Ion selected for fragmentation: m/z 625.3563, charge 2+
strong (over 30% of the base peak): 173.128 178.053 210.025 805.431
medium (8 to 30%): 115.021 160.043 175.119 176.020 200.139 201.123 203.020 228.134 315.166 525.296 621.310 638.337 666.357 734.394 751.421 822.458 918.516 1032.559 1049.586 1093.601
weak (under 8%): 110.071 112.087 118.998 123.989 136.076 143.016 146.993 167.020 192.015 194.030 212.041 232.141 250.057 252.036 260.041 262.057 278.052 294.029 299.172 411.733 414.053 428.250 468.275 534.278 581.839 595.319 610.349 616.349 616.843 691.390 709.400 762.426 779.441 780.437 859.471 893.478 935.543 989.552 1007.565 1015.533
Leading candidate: SINLALSYRGR (99%)
Modified residues: none; Precursor mass error: +3.3 ppm; Share of listed intensity explained: 51%; Bonds covered: 8 of 10; Protein: Kynurenine 3-monooxygenase (Kmo, Q91WN4); Protein positions: 53-63; Order taken from the database: S7-R9
Peak labels:
175.12 y1
232.14 y2
638.34 y5
751.42 y6
822.46 y7
411.73 y7^2
935.54 y8
468.28 y8^2
1049.59 y9
525.30 y9^2
581.84 y10^2
201.12 b2
315.17 b3
428.25 b4
534.28 y4-NH3
621.31 y5-NH3
734.39 y6-NH3
805.43 y7-NH3
918.52 y8-NH3
1032.56 y9-NH3
173.13 a2
616.35 precursor-H2O^2
616.84 precursor-NH3^2
200.14 internal-IN-CO
228.13 internal-IN
299.17 internal-NLA
112.09 imm. R-NH3
136.08 imm. Y

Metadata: Organisms in this study: Acyrthosiphon pisum and Mus musculus. Experimental condition: material: tissue membrane protein fraction (pooled TMT mix of six tissues); tmt channels: kidney, heart, brain, liver, brown adipose tissue, white adipose tissue (2 replicates each), tissue mixture; extract: SDC-ACE enriched de-palmitoylated peptides; method: TMTpro labelling, high pH RP fractionation, Orbitrap Exploris 480, HCD; fraction: high pH fraction 04. Enzymatic digestion was performed using trypsin. How were the ions fragmented? By HCD.